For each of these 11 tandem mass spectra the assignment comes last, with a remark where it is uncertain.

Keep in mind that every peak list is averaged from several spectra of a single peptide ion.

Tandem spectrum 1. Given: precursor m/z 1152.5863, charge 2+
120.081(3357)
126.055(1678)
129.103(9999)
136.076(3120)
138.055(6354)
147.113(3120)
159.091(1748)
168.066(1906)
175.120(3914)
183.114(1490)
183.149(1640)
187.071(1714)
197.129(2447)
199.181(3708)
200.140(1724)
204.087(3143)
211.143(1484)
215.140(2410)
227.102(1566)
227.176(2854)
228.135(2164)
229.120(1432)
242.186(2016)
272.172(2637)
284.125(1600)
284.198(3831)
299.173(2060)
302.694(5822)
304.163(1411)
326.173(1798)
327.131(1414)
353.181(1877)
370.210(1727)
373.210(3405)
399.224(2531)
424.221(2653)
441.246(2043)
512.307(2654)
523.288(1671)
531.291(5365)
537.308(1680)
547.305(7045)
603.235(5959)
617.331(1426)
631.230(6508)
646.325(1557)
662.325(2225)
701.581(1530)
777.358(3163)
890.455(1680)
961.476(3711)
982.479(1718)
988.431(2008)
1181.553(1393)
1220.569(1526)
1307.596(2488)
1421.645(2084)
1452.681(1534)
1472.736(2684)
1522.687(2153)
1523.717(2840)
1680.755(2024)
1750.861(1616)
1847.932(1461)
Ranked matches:
  QVAAALVQAGN(+0.98)VAEGYVN(+0.98)GMLAR - 0.99
Peak annotations: 175.120 -> y1; 547.305 -> y5; 662.325 -> y6; 1181.553 -> y11; 1452.681 -> y14; 1523.717 -> y15; 1750.861 -> y17; 228.135 -> b2; 299.173 -> b3; 370.210 -> b4; 441.246 -> b5; 353.181 -> b4-NH3; 424.221 -> b5-NH3; 537.308 -> b6-NH3; 200.140 -> a2; 284.198 -> int ALV; 136.076 -> imm Y

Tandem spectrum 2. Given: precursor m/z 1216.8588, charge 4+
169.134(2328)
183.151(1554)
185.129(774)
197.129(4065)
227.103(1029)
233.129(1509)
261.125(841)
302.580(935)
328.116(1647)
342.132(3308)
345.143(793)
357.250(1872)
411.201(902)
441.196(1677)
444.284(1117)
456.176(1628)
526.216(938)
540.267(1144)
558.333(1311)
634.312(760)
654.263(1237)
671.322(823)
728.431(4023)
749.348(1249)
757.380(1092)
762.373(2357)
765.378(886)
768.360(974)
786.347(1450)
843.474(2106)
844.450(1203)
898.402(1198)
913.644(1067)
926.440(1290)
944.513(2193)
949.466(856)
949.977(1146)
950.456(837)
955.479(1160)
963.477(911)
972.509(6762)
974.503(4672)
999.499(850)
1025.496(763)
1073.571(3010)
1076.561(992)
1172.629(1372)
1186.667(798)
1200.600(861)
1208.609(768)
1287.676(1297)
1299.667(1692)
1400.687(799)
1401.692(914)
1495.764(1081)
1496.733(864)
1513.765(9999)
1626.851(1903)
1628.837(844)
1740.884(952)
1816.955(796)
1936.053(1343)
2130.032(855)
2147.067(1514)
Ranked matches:
  QRYWGAPIPMVTLEDGTVM(+15.99)PTPDDQLPVILPEDVVMDGIN(+0.98)SPIK - 0.45
  QRYWGAPIPMVTLEDGTVMPTPDDQLPVILPEDVVM(+15.99)DGIN(+0.98)SPIK - 0.30
  QRYWGAPIPMVTLEDGTVMPTPDDQ(+0.98)LPVILPEDVVM(+15.99)DGINSPIK - 0.10
Same sequence; the site is what is uncertain.
Peak annotations for the leading candidate: 357.250 -> y3; 444.284 -> y4; 844.450 -> y8; 1740.884 -> y16; 634.312 -> b4; 762.373 -> b6; 972.509 -> b8; 1200.600 -> b10; 1299.667 -> b11; 1400.687 -> b12; 1513.765 -> b13; 749.348 -> y14-NH3++; 955.479 -> b8-NH3; 1495.764 -> b13-H2O; 949.466 -> b17-H2O++; 949.977 -> b17-NH3++; 999.499 -> b18-NH3++; 944.513 -> a8; 328.116 -> int PDD; 342.132 -> int PED; 441.196 -> int PEDV; 456.176 -> int PDDQ; 526.216 -> int PTPDD; 540.267 -> int PEDVV; 1401.692 -> b12 M+1

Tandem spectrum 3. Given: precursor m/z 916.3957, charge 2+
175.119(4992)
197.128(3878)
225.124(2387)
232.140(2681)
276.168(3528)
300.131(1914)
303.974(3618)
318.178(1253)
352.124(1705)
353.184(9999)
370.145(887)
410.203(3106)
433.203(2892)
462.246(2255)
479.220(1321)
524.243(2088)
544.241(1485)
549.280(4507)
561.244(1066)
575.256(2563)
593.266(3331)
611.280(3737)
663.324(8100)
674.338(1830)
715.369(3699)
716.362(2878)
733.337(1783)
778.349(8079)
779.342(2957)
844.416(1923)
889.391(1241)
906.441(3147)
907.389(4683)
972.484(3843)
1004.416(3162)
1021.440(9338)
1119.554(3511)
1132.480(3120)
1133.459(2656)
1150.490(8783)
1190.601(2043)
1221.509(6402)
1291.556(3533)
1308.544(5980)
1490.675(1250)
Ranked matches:
  Q(-17.03)IQGNSAENEN(+0.98)NSWTR - 0.85
  Q(-17.03)IQGNSAENENN(+0.98)SWTR - 0.15
Same sequence; the site is what is uncertain.
Peak annotations for the leading candidate: 175.119 -> y1; 276.168 -> y2; 462.246 -> y3; 549.280 -> y4; 663.324 -> y5; 778.349 -> y6; 907.389 -> y7; 1021.440 -> y8; 1150.490 -> y9; 1221.509 -> y10; 1308.544 -> y11; 225.124 -> b2; 353.184 -> b3; 410.203 -> b4; 524.243 -> b5; 611.280 -> b6; 889.391 -> y7-H2O; 1004.416 -> y8-NH3; 1132.480 -> y9-H2O; 1133.459 -> y9-NH3; 593.266 -> b6-H2O; 197.128 -> a2; 300.131 -> int QGN; 779.342 -> y6 M+1

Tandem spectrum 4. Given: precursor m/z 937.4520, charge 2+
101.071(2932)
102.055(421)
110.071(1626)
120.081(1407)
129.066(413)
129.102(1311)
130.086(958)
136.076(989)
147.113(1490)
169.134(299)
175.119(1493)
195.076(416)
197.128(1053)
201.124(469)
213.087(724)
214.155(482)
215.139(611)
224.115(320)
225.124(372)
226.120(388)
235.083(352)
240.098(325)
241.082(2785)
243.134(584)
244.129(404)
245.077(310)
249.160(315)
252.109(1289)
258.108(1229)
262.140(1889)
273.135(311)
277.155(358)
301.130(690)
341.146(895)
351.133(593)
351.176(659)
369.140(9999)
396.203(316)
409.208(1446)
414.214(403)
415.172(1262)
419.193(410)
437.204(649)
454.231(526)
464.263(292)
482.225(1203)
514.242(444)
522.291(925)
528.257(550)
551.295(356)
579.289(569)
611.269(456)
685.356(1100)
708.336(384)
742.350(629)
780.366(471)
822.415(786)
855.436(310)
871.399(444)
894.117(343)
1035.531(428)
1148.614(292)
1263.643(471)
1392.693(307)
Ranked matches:
  Q(-17.03)EQLEN(+0.98)LVNHYLFDK - 0.98
Peak annotations: 147.113 -> y1; 262.140 -> y2; 409.208 -> y3; 522.291 -> y4; 685.356 -> y5; 822.415 -> y6; 1035.531 -> y8; 1148.614 -> y9; 1263.643 -> y10; 1392.693 -> y11; 241.082 -> b2; 369.140 -> b3; 482.225 -> b4; 611.269 -> b5; 129.102 -> y1-H2O; 130.086 -> y1-NH3; 244.129 -> y2-H2O; 351.133 -> b3-H2O; 213.087 -> a2; 341.146 -> a3; 454.231 -> a4; 215.139 -> int LE-CO; 224.115 -> int NH-CO; 225.124 -> int LE-H2O; 240.098 -> int EQ-H2O; 243.134 -> int LE; 245.077 -> int EN(+0.98); 249.160 -> int YL-CO; 252.109 -> int NH; 258.108 -> int EQ; 273.135 -> int HY-CO; 277.155 -> int YL; 301.130 -> int HY; 351.176 -> int VNH; 414.214 -> int HYL; 415.172 -> int NHY; 464.263 -> int LVNH; 514.242 -> int VNHY; 528.257 -> int NHYL; 101.071 -> imm Q; 102.055 -> imm E; 110.071 -> imm H; 120.081 -> imm F; 136.076 -> imm Y

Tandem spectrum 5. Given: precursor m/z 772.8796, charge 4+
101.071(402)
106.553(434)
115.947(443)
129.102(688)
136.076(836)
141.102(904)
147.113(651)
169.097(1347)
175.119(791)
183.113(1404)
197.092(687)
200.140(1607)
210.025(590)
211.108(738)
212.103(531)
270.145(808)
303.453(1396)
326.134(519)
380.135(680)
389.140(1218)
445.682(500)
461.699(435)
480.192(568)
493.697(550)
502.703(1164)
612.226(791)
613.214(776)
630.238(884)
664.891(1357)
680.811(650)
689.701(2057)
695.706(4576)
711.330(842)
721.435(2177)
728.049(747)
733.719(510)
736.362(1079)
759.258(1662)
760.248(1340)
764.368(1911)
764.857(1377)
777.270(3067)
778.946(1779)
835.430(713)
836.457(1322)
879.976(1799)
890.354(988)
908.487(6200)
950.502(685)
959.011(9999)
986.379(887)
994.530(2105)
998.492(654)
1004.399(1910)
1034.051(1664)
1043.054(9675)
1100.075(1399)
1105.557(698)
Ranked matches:
  QVDDGDM(+15.99)INPATGSDDLGGTRASIGNVKLR - 0.90
Peak annotations: 175.119 -> y1; 664.891 -> y13++; 721.435 -> y14++; 778.946 -> y15++; 836.457 -> y16++; 879.976 -> y17++; 908.487 -> y18++; 959.011 -> y19++; 994.530 -> y20++; 1043.054 -> y21++; 695.706 -> y21+++; 1100.075 -> y22++; 733.719 -> y22+++; 630.238 -> b6; 777.270 -> b7; 890.354 -> b8; 1004.399 -> b9; 950.502 -> y19-NH3++; 1034.051 -> y21-H2O++; 211.108 -> b2-NH3; 326.134 -> b3-NH3; 612.226 -> b6-H2O; 613.214 -> b6-NH3; 759.258 -> b7-H2O; 760.248 -> b7-NH3; 986.379 -> b9-H2O; 101.071 -> a1; 200.140 -> a2; 141.102 -> int PA-CO; 169.097 -> int PA; 212.103 -> int NP; 270.145 -> int PAT

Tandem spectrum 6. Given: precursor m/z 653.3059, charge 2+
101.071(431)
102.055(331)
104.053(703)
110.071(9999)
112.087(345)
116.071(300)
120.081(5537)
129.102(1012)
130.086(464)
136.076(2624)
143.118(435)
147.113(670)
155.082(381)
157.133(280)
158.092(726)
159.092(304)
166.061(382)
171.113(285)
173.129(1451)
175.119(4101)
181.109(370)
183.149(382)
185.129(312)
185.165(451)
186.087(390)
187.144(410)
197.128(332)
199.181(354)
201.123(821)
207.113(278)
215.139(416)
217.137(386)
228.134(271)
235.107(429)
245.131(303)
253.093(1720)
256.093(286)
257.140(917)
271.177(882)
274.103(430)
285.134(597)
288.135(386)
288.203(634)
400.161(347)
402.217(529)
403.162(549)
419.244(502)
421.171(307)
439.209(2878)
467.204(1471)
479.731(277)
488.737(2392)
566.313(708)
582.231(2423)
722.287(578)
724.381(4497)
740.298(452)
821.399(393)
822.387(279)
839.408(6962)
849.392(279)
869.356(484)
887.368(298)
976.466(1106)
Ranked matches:
  Q(-17.03)AFHDASFMLR - 0.99
Peak annotations: 175.119 -> y1; 288.203 -> y2; 419.244 -> y3; 566.313 -> y4; 724.381 -> y6; 839.408 -> y7; 976.466 -> y8; 488.737 -> y8++; 467.204 -> b4; 582.231 -> b5; 740.298 -> b7; 887.368 -> b8; 158.092 -> y1-NH3; 271.177 -> y2-NH3; 402.217 -> y3-NH3; 821.399 -> y7-H2O; 822.387 -> y7-NH3; 479.731 -> y8-H2O++; 722.287 -> b7-H2O; 869.356 -> b8-H2O; 155.082 -> a2; 439.209 -> a4; 207.113 -> int SF-CO; 217.137 -> int ML-CO; 235.107 -> int SF; 245.131 -> int ML; 253.093 -> int HD; 256.093 -> int DAS-H2O; 257.140 -> int FH-CO; 274.103 -> int DAS; 285.134 -> int FH; 400.161 -> int FHD; 421.171 -> int DASF; 104.053 -> imm M; 110.071 -> imm H; 112.087 -> imm R-NH3; 120.081 -> imm F

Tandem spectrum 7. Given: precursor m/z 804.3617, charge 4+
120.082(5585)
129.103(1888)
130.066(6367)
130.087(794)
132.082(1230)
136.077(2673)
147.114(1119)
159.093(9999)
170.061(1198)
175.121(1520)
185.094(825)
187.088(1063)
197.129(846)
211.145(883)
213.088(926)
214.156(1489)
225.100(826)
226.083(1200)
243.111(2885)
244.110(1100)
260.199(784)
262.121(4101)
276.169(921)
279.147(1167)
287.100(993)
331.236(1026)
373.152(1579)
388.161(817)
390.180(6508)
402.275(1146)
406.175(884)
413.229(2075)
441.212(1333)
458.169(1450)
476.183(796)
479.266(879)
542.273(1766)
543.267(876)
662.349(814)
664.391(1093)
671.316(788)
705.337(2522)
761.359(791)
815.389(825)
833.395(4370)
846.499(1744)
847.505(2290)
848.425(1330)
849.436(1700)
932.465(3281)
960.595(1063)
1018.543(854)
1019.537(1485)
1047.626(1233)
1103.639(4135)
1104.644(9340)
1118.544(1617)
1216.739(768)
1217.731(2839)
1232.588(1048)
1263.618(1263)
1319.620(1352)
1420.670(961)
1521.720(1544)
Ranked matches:
  QNYSLTWN(+0.98)GGWDNGVTTSNWVQYEHTR - 0.55
  QNYSLTWNGGWDN(+0.98)GVTTSNWVQYEHTR - 0.45
Same sequence; the site is what is uncertain.
Peak annotations for the leading candidate: 175.121 -> y1; 276.169 -> y2; 413.229 -> y3; 542.273 -> y4; 705.337 -> y5; 833.395 -> y6; 932.465 -> y7; 1118.544 -> y8; 1232.588 -> y9; 1319.620 -> y10; 1420.670 -> y11; 1521.720 -> y12; 761.359 -> y12++; 243.111 -> b2; 406.175 -> b3; 815.389 -> y6-H2O; 225.100 -> b2-H2O; 226.083 -> b2-NH3; 388.161 -> b3-H2O; 476.183 -> b4-NH3; 287.100 -> int DNG; 136.077 -> imm Y; 159.093 -> imm W; 244.110 -> b2 M+1; 543.267 -> y4 M+1

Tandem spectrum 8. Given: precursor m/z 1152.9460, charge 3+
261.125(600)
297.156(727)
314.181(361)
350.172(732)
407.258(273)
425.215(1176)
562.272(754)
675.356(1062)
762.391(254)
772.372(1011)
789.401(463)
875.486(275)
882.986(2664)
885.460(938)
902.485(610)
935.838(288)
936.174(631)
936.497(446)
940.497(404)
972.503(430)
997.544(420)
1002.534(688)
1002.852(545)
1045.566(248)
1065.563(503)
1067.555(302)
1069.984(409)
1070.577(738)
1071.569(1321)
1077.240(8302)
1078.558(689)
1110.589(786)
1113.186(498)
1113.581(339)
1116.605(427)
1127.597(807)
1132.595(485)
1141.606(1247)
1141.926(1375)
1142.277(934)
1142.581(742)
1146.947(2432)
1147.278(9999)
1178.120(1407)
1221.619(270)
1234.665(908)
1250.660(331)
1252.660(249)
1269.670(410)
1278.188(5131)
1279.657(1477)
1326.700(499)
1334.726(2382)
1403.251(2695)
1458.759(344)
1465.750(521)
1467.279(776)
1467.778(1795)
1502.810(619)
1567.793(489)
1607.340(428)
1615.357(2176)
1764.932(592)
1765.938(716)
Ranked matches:
  QVPQAQHISLTNFLDSGLYTSLTERLVAAQR - 0.90
Peak annotations: 407.258 -> y7++; 882.986 -> y16++; 940.497 -> y17++; 1070.577 -> y19++; 1127.597 -> y20++; 1178.120 -> y21++; 1234.665 -> y22++; 1278.188 -> y23++; 1334.726 -> y24++; 1403.251 -> y25++; 1467.279 -> y26++; 1502.810 -> y27++; 1615.357 -> y29++; 1077.240 -> y29+++; 789.401 -> b7; 902.485 -> b8; 1269.670 -> y23-NH3++; 1458.759 -> y26-NH3++; 772.372 -> b7-NH3; 885.460 -> b8-NH3; 1146.947 -> precursor-H2O+++; 1147.278 -> precursor-NH3+++; 297.156 -> int PQA; 425.215 -> int PQAQ; 562.272 -> int PQAQH; 675.356 -> int PQAQHI; 1467.778 -> y26++ M+1

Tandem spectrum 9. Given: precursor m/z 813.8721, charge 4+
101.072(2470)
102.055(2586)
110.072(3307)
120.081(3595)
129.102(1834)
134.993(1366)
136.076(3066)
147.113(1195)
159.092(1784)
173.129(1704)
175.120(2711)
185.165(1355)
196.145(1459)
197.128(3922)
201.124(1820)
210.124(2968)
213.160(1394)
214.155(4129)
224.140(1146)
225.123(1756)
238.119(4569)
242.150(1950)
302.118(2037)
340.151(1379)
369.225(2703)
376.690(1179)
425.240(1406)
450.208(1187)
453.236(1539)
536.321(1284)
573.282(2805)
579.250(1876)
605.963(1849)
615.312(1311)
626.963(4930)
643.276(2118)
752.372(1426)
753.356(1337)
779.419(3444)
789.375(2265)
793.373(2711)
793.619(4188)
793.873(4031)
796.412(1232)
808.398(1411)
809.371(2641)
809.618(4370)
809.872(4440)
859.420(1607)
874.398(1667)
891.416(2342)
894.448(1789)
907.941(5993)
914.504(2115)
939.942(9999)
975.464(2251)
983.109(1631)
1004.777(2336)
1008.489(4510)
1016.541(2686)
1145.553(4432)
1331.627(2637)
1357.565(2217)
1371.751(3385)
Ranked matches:
  QLDLYHM(+15.99)QEEAPGM(+15.99)VFWHNDGWTIFR - 0.90
Peak annotations: 175.120 -> y1; 536.321 -> y4; 779.419 -> y6; 894.448 -> y7; 1008.489 -> y8; 1145.553 -> y9; 573.282 -> y9++; 1331.627 -> y10; 891.416 -> y14++; 939.942 -> y15++; 626.963 -> y15+++; 975.464 -> y16++; 242.150 -> b2; 859.420 -> y14-CH4SO++; 907.941 -> y15-CH4SO++; 224.140 -> b2-H2O; 225.123 -> b2-NH3; 340.151 -> b3-NH3; 453.236 -> b4-NH3; 615.312 -> b5-H2O; 752.372 -> b6-H2O; 753.356 -> b6-NH3; 376.690 -> b6-H2O++; 450.208 -> b7-H2O++; 579.250 -> b9-NH3++; 643.276 -> b10-H2O++; 1357.565 -> b11-NH3; 101.072 -> a1; 214.155 -> a2; 809.371 -> precursor-H2O++++; 809.618 -> precursor-NH3++++; 302.118 -> int PGM(+15.99); 102.055 -> imm E; 110.072 -> imm H; 120.081 -> imm F; 136.076 -> imm Y; 159.092 -> imm W; 809.872 -> precursor-NH3++++ M+1

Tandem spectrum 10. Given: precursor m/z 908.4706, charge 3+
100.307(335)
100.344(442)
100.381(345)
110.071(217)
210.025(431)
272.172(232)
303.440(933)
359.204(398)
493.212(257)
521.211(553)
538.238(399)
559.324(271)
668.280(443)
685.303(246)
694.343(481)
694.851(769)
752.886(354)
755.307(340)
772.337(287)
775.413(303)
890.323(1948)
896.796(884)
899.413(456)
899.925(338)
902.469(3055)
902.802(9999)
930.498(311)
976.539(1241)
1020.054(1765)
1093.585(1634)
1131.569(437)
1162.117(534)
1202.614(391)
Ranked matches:
  QGNTHFSPGQRVVLASNGSQVTVSPR - 0.90
Peak annotations: 272.172 -> y2; 359.204 -> y3; 559.324 -> y5; 930.498 -> y9; 1131.569 -> y11; 1202.614 -> y12; 976.539 -> y19++; 1020.054 -> y20++; 1093.585 -> y21++; 1162.117 -> y22++; 538.238 -> b5; 685.303 -> b6; 772.337 -> b7; 521.211 -> b5-NH3; 668.280 -> b6-NH3; 755.307 -> b7-NH3; 752.886 -> b14-NH3++; 902.469 -> precursor-H2O+++; 902.802 -> precursor-NH3+++; 110.071 -> imm H

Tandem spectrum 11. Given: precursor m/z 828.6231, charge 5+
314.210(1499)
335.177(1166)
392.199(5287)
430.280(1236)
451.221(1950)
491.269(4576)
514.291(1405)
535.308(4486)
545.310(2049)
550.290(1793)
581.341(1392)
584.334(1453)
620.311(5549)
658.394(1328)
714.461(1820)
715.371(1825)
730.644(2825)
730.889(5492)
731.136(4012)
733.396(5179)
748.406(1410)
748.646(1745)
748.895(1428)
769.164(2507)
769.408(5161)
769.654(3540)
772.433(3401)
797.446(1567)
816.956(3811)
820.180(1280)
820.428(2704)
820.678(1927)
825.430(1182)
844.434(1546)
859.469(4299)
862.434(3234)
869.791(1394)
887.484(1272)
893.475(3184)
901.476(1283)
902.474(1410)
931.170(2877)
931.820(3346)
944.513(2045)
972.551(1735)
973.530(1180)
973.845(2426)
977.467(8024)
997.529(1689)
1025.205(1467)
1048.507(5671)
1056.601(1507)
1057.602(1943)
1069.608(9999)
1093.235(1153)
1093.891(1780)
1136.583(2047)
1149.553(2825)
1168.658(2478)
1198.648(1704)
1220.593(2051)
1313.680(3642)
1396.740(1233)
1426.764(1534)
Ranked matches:
  Q(-17.03)PLEVVRDKLAAITDWTAENVHHAIQATADELEVGMGK - 0.90
Peak annotations: 335.177 -> y3; 392.199 -> y4; 491.269 -> y5; 620.311 -> y6; 733.396 -> y7; 862.434 -> y8; 977.467 -> y9; 1048.507 -> y10; 1149.553 -> y11; 1220.593 -> y12; 451.221 -> b4; 550.290 -> b5; 581.341 -> b10++; 816.956 -> b15++; 869.791 -> b23+++; 893.475 -> b24+++; 931.170 -> b25+++; 973.845 -> b26+++; 997.529 -> b27+++; 1093.235 -> b30+++; 844.434 -> y8-H2O; 902.474 -> b8-H2O; 901.476 -> b16-NH3++

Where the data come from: Origin (species): Escherichia coli. Fragmentation mode: HCD.